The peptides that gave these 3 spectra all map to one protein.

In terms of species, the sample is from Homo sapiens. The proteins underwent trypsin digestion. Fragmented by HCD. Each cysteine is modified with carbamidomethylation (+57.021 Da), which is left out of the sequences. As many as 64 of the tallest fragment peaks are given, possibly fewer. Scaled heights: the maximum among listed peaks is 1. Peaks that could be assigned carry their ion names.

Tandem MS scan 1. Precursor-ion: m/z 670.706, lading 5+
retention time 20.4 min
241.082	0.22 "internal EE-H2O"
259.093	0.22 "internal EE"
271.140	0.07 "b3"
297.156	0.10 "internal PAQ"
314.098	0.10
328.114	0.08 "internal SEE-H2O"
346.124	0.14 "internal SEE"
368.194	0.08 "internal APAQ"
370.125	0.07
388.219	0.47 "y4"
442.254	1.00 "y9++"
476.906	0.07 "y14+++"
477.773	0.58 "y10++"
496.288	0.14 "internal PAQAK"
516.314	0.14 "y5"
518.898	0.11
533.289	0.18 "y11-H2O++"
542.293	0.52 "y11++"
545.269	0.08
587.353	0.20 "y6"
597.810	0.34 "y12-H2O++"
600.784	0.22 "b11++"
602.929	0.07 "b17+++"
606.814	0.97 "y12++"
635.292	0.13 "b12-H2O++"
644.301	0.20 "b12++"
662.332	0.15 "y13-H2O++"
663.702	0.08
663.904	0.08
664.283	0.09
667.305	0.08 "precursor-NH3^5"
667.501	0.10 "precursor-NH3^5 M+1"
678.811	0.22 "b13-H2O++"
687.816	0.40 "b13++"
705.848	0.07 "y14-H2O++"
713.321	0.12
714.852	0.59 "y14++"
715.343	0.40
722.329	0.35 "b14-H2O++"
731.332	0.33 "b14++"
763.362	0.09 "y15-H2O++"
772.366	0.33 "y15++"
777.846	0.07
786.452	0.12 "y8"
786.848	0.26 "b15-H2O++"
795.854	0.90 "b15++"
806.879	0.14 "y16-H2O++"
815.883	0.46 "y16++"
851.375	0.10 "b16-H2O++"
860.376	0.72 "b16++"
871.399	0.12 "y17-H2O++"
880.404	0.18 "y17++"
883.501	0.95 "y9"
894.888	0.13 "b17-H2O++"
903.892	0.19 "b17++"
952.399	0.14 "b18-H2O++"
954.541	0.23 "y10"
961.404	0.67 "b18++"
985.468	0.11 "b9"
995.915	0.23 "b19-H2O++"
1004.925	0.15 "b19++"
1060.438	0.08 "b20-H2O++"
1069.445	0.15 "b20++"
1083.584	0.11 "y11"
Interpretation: AQAGKREEDSQSSSEESDSEEEAPAQAKPSGK
Reliability: 0.99

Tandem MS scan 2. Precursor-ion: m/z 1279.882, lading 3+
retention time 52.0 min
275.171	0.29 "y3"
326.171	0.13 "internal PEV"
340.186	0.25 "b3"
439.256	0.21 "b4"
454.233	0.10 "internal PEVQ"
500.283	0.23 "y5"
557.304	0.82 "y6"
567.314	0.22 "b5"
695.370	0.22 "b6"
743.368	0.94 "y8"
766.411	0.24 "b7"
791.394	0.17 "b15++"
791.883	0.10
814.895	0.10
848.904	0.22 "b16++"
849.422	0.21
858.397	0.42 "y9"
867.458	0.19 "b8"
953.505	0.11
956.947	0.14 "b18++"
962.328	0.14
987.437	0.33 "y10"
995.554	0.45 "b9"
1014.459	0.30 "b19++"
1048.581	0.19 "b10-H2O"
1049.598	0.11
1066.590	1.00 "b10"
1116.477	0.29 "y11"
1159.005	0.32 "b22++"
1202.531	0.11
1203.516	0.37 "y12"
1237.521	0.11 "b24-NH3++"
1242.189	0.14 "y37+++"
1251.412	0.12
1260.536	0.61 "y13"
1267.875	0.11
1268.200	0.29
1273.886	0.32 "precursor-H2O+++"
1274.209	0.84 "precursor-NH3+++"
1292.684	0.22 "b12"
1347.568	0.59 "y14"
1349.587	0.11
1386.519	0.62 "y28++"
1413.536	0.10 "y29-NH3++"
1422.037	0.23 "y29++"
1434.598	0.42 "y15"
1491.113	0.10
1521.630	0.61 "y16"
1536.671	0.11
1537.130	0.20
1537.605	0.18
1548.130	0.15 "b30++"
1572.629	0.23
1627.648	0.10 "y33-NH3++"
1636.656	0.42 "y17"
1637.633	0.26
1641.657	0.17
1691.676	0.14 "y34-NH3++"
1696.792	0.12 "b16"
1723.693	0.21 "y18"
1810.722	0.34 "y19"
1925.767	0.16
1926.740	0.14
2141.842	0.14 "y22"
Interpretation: LPEVQQATKAPESSDDSEDSSDSSSGSEEDGEGPQGAK
Reliability: 0.99

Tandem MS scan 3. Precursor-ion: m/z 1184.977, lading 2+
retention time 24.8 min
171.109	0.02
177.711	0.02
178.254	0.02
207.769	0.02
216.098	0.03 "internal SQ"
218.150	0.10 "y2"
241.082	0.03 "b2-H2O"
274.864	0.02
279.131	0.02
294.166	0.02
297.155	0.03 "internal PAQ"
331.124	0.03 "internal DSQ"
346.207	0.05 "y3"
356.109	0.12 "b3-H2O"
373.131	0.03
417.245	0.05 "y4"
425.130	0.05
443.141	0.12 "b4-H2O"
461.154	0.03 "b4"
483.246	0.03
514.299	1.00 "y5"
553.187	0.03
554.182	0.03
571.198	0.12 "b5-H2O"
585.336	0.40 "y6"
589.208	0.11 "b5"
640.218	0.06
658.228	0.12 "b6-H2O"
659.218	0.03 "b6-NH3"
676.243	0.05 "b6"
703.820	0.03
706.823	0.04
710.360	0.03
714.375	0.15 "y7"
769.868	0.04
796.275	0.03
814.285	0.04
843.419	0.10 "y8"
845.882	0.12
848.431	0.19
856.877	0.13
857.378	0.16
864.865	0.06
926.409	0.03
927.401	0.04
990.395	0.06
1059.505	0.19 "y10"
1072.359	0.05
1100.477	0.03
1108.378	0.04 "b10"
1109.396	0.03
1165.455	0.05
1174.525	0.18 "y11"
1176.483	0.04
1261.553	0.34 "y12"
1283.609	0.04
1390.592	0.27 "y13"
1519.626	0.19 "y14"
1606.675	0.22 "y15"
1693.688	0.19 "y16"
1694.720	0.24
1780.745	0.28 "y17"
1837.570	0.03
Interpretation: EEDSQSSSEESDSEEEAPAQAK
Reliability: 0.99

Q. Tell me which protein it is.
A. Treacle protein (TCOF1, Q13428).

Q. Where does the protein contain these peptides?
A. AQAGKREEDSQSSSEESDSEEEAPAQAKPSGK (401-432), EEDSQSSSEESDSEEEAPAQAK (407-428), LPEVQQATKAPESSDDSEDSSDSSSGSEEDGEGPQGAK (1130-1167).

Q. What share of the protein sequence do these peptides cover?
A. The covered part amounts to 70 of 1488 residues (5%).